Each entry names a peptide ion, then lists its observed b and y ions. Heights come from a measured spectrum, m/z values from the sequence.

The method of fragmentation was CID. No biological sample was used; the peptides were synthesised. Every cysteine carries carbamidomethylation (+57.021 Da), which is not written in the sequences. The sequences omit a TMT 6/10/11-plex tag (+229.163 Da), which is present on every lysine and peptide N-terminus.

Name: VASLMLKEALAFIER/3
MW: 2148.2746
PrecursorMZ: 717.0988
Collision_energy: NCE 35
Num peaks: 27
329.239 17 b1
400.276 11 b2
417.246 6 y3
487.308 14 b3
564.314 11 y4
600.392 23 b4
601.391 40 b7++
635.351 20 y5
653.390 14 y9++
665.912 80 b8++
701.431 49 b9++
709.932 9 y10++
731.432 17 b5
748.435 14 y6
757.973 69 b10++
775.452 17 y11++
793.491 69 b11++
819.472 29 y7
831.994 14 y12++
844.516 11 b6
867.025 74 b12++
875.510 34 y13++
911.029 100 y14++
923.567 26 b13++
948.515 17 y8
988.089 80 b14++
1305.773 3 y9

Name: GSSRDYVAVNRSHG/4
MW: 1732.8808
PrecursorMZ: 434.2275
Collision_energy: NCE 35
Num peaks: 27
213.098 2 y2
285.641 2 y5++
300.130 2 y3
309.182 5 b4++
335.175 7 y6++
366.696 16 b5++
370.694 10 y7++
373.184 2 y10+++
374.224 3 b2
420.228 38 y8++
425.218 30 y11+++
448.227 23 b6++
456.231 3 y4
461.256 3 b3
478.927 26 b11+++
497.761 44 b7++
501.759 13 y9++
507.937 41 b12+++
533.280 100 b8++
553.624 25 b13+++
559.273 3 y10++
570.274 25 y5
582.814 11 b9++
637.323 2 y11++
639.836 2 b10++
669.343 8 y6
740.380 5 y7

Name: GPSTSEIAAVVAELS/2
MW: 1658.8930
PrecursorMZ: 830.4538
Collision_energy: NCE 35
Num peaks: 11
419.214 6 y4
518.282 17 y5
572.324 100 b4
759.425 17 y8
788.399 11 b6
901.483 11 b7
972.520 11 b8
1043.557 17 b9
1142.625 61 b10
1241.694 28 b11
1312.731 11 b12

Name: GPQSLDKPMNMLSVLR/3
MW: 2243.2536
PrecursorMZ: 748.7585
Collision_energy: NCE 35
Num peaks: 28
287.192 2 b1
359.718 1 y6++
474.303 2 y4
512.303 2 b3
587.388 2 y5
592.856 15 b7++
599.335 2 b4
641.382 2 b8++
706.902 4 b9++
709.415 100 y10++
712.419 4 b5
718.428 2 y6
763.924 4 b10++
766.928 2 y11++
823.470 1 y12++
827.446 46 b6
829.444 10 b11++
832.471 2 y7
866.986 4 y13++
885.986 3 b12++
929.502 7 b13++
931.016 3 y14++
963.511 2 y8
979.036 4 b14++
979.542 14 y15++
1035.578 13 b15++
1060.564 10 y9
1417.822 1 y10

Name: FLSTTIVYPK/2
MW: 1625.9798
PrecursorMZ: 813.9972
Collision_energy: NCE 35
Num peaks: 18
376.276 20 y1
377.239 18 b1
473.328 100 y2
490.323 16 b2
577.355 13 b3
636.392 46 y3
678.402 11 b4
735.460 41 y4
779.450 24 b5
848.544 17 y5
892.534 34 b6
949.592 13 y6
991.603 65 b7
1050.640 9 y7
1137.672 17 y8
1154.666 47 b8
1250.756 10 y9
1251.719 4 b9

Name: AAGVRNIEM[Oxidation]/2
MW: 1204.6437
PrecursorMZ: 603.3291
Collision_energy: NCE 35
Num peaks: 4
301.207 10 b1
520.806 100 b8++
528.334 30 b4
905.451 10 y8

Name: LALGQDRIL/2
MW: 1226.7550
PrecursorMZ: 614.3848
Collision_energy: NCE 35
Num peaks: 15
245.186 2 y2
343.254 24 b1
401.287 60 y3
414.291 32 b2
492.295 100 b7++
516.314 3 y4
527.375 39 b3
548.837 19 b8++
584.397 16 b4
644.373 3 y5
701.394 30 y6
712.456 21 b5
814.478 26 y7
827.482 82 b6
885.515 56 y8

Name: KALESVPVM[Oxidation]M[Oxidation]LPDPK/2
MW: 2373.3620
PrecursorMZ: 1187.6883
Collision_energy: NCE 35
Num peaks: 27
376.276 6 y1
473.328 100 y2
587.428 2 b1
588.355 1 y3
658.465 2 b2
685.408 11 y4
715.428 1 b9++
771.549 3 b3
798.492 2 y5
845.488 1 b11++
894.478 1 y14++
900.592 7 b4
951.528 13 b13++
987.624 7 b5
1086.692 31 b6
1092.563 3 y7
1282.813 3 b8
1288.684 18 y9
1387.753 2 y10
1429.849 2 b9
1474.785 3 y11
1576.884 1 b10
1689.968 10 b11
1716.911 1 y13
1787.948 2 y14
1902.048 76 b13
1999.101 1 b14

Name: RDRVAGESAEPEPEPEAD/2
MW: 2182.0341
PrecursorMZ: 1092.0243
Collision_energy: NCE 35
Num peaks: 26
386.271 8 b1
431.177 13 y4
501.298 15 b2
650.844 7 b10++
657.399 22 b3
699.370 1 b11++
756.468 4 b4
763.892 34 b12++
812.418 3 b13++
827.505 2 b5
841.879 1 y16++
876.939 91 b14++
883.368 24 y8
884.526 13 b6
989.987 47 b16++
1012.411 4 y9
1013.569 23 b7
1025.506 100 b17++
1100.601 1 b8
1170.480 4 y11
1171.638 9 b9
1299.522 2 y12
1300.681 32 b10
1526.776 18 b12
1682.750 21 y16
1797.777 7 y17

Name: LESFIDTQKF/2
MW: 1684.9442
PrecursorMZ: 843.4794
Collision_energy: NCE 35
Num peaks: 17
343.254 12 b1
472.297 26 b2
523.344 15 y2
559.329 15 b3
651.403 8 y3
706.397 22 b4
752.450 100 y4
760.940 37 b9++
819.481 17 b5
867.477 25 y5
934.508 97 b6
980.561 18 y6
1035.556 5 b7
1127.630 11 y7
1163.615 8 b8
1214.662 26 y8
1343.704 15 y9

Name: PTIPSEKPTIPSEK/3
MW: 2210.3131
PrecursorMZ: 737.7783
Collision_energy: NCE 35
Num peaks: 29
376.276 16 y1
428.271 17 b2
500.797 2 y7++
505.318 4 y2
541.355 42 b3
592.350 15 y3
606.374 65 b7++
654.900 4 b8++
679.426 45 y8++
689.403 100 y4
705.424 67 b9++
725.440 5 b5
743.948 1 y9++
761.966 71 b10++
787.464 2 y10++
802.487 9 y5
810.492 2 b11++
835.990 81 y11++
854.008 4 b12++
854.482 13 b6
892.532 14 y12++
903.535 3 y6
918.530 8 b13++
943.056 5 y13++
1000.588 31 y7
1211.740 3 b7
1357.846 2 y8
1522.925 2 b10
1670.973 2 y11

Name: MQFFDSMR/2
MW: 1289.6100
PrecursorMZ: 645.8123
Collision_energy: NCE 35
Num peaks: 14
306.159 1 y2
328.147 1 y5++
361.211 8 b1
393.191 72 y3
489.269 12 b2
508.218 2 y4
636.338 22 b3
655.287 2 y5
783.406 10 b4
802.355 9 y6
898.433 100 b5
930.414 10 y7
985.465 14 b6
1116.506 8 b7

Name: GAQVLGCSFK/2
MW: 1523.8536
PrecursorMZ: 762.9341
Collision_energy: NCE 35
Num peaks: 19
287.192 8 b1
358.229 16 b2
376.276 22 y1
486.287 58 b3
523.344 15 y2
584.323 6 y8++
585.356 65 b4
610.376 26 y3
698.440 57 b5
755.461 6 b6
770.407 14 y4
827.428 100 y5
915.492 15 b7
940.512 90 y6
1002.524 13 b8
1039.581 36 y7
1149.592 16 b9
1167.639 25 y8
1238.677 9 y9

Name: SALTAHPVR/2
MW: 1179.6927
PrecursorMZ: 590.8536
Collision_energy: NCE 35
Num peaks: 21
175.119 21 y1
274.187 3 y2
290.172 2 y5++
317.202 26 b1
371.240 37 y3
388.239 28 b2
405.737 46 b6++
432.756 1 y8++
454.264 10 b7++
501.323 34 b3
503.798 33 b8++
508.299 24 y4
579.336 26 y5
602.371 25 b4
673.408 99 b5
680.384 37 y6
793.468 28 y7
810.467 100 b6
864.505 36 y8
907.520 10 b7
1006.588 44 b8